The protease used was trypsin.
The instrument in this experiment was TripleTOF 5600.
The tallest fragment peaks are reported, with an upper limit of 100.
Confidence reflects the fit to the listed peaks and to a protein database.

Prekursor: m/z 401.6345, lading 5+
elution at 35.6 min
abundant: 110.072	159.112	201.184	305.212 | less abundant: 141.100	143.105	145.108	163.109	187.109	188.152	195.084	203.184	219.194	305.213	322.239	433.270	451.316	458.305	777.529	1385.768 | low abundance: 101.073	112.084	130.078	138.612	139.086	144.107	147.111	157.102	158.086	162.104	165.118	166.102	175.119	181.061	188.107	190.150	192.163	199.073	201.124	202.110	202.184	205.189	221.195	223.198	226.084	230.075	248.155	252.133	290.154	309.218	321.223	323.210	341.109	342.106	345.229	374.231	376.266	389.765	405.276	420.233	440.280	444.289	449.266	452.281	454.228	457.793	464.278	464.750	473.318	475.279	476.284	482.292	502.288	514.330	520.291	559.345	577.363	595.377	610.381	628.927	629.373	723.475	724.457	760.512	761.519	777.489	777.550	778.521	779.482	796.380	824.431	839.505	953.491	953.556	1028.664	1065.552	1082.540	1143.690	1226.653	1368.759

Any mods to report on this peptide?
Yes: an iTRAQ 8-plex tag on the N-terminus and an iTRAQ 8-plex tag on K12.

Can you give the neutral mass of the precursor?
The calculation (m/z − 1.00728) × 5 returns 2003.136 Da.

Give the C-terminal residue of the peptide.
Lysine, i.e. K.

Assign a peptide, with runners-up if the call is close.
- [iTRAQ8plex]-QSVENDIHGLRK[iTRAQ8plex] (99%)

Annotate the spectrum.
| m/z | ion |
|---|---|
| 110.072 | immonium H |
| 305.212 | tag ion |
| 405.276 | a1 |
| 433.270 | b1 |
| 451.316 | y1 |
| 457.793 | y5++ |
| 502.288 | b2-H2O |
| 514.330 | y6++ |
| 520.291 | b2 |
| 777.529 | y4 |
| 1368.759 | y9-NH3 |
| 1385.768 | y9 |

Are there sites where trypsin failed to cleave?
The chain stayed uncut after R11, which makes 1.

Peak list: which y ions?
y1, y4, y5, y6 and y9.

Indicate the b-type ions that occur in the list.
b1 and b2.